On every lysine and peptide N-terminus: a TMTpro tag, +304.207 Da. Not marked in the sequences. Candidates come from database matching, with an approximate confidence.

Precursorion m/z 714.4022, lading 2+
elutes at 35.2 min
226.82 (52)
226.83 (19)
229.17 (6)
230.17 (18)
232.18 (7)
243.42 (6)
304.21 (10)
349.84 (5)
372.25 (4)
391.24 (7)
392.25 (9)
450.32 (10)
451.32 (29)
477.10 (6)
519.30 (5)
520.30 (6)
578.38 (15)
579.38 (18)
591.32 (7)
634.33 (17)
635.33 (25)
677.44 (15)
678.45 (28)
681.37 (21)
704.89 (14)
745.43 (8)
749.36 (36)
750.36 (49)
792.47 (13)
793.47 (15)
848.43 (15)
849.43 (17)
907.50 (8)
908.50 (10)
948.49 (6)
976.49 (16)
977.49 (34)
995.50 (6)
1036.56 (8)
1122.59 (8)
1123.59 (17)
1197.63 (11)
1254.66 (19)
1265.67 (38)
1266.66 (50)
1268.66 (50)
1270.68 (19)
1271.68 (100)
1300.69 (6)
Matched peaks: 392.25 b1, 451.32 y1, 520.30 b2, 579.38 y2, 635.33 b3, 678.45 y3, 750.36 b4, 793.47 y4, 849.43 b5, 908.50 y5, 977.49 b6, 1036.56 y6
Peptide candidates:
1. SQDDVQK | firm, 99%
Modified residues: only the fixed ones
Calculated mass: 1426.7913 Da
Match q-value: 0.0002
Measured neutral mass: 1426.790 Da

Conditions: The peptides come from proteins digested with trypsin. MS used: Orbitrap Fusion Lumos.